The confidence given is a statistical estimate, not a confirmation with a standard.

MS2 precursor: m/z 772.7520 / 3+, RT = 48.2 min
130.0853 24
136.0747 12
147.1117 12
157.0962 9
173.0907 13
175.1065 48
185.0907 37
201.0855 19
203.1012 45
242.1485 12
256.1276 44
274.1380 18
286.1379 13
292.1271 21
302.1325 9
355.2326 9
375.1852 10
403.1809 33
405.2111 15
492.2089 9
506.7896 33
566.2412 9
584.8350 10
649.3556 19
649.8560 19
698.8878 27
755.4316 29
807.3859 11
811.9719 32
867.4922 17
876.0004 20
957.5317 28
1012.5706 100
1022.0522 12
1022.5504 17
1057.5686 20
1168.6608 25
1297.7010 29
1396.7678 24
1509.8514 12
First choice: TTAEYQLLVEGVPSPRVTLDK (prob. 0.99)
Modifications: none | Mass error: -1.3 ppm | Intensity explained: 100% | Bonds covered: 11 of 20 | Measured neutral mass: 2315.234 Da | Residues whose order the peaks leave open: G11-V12, P13-D20
Ions assigned: y9 1012.5706 | a2 175.1065 | b2 203.1012 | b3-18 256.1276 | b2-18 185.0907 | y9^2 506.7896 | b4 403.1809 | y15^2 811.9719 | y12 1297.7010 | y14^2 755.4316 | y17^2 957.5317 | y13^2 698.8878 | y11 1168.6608 | y1-17 130.0853 | y13 1396.7678 | YQ internal 292.1271 | y16^2 876.0004 | y19^2 1057.5686 | y12^2 M+1 649.8560 | y12^2 649.3556 | AE internal 201.0855 | b3 274.1380 | y18^2 M+1 1022.5504 | y16-17^2 867.4922 | YQL internal 405.2111 | VEG internal 286.1379 | TA internal 173.0907 | y14 1509.8514 | Imm-Y 136.0747 | QL internal 242.1485 | y18^2 1022.0522 | y1 147.1117 | b7 807.3859 | a4 375.1852 | y11^2 584.8350 | b5 566.2412 | GV internal 157.0962 | QLL internal 355.2326 | AEYQ internal 492.2089 | TAE internal 302.1325

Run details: Sample origin: Homo sapiens. Tandem mass spectra were obtained by HCD.